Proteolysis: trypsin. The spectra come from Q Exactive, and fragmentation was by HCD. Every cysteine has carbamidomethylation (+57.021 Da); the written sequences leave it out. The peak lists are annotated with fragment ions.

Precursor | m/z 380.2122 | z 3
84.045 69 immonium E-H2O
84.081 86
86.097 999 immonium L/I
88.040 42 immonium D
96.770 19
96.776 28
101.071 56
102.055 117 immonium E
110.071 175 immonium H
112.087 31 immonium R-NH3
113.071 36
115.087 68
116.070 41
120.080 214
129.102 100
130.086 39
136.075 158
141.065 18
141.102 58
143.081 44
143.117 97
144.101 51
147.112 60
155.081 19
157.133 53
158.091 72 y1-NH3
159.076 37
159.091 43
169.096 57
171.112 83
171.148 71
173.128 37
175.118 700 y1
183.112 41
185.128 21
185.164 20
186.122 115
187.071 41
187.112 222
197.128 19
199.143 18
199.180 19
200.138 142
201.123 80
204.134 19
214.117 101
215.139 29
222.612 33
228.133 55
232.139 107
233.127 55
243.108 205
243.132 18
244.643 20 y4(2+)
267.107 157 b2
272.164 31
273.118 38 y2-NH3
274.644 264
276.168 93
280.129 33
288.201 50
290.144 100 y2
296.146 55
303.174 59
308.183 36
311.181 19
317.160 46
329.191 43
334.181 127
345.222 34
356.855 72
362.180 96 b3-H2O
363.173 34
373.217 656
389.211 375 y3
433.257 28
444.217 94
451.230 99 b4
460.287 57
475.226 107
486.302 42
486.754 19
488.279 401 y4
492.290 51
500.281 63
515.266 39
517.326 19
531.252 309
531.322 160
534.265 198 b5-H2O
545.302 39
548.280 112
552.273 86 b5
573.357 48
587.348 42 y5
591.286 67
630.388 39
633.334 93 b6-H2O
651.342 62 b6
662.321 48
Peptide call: HELATVVVDR [almost certain]
Formula: C49H83N15O16
Calculated mass: 1137.6142 Da
Cleavages seen: 7 of 9
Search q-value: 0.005
Residues whose order the peaks leave open: H1-E2, L3-A4